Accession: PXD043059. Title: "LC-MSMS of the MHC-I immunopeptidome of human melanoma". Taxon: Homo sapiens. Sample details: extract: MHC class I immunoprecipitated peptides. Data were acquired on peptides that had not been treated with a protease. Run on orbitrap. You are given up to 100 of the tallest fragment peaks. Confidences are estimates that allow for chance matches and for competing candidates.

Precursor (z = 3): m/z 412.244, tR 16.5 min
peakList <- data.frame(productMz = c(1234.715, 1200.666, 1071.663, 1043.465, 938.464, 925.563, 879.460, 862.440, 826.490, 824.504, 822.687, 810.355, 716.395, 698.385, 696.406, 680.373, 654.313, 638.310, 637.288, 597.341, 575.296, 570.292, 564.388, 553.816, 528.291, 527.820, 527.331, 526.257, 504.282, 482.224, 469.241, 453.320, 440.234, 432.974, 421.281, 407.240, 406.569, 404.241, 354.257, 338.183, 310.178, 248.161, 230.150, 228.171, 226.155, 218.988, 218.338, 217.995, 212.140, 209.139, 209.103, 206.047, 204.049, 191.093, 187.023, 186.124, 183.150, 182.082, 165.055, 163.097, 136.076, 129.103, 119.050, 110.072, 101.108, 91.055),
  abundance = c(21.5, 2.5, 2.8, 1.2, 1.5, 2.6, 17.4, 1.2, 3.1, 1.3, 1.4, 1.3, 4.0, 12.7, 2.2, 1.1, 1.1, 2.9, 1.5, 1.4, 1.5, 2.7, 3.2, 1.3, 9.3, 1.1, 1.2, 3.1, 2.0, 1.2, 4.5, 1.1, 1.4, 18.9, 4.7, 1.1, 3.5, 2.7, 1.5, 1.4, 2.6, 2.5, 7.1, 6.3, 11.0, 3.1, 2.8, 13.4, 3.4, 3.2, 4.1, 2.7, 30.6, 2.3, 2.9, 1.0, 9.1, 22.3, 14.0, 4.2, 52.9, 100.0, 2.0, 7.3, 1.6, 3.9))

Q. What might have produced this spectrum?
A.
  KVKPKQDTKY - 99%

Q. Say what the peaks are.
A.
- a1, 101.11
- immonium Y, 136.08
- y1, 182.08
- b2, 228.17
- y2, 310.18
- b7-NH3^2, 404.24
- prec-NH3^3, 406.57
- y7^2, 440.23
- b4, 453.32
- internal-PKQD, 469.24
- y8^2, 504.28
- y4, 526.26
- b9^2, 527.33
- y9^2, 553.82
- b5-NH3, 564.39
- internal-PKQDT, 570.29
- y5-NH3, 637.29
- y5, 654.31
- internal-PKQDTK, 698.39
- b7, 824.50
- y7-NH3, 862.44
- y7, 879.46
- prec, 1234.72

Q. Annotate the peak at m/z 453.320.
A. mz=453.320; ion=b4; description=the first 4 residues (KVKP), charge 1+

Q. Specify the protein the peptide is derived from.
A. Peptidyl-prolyl cis-trans isomerase-like 4 (PPIL4, Q8WUA2), residues 354 to 363.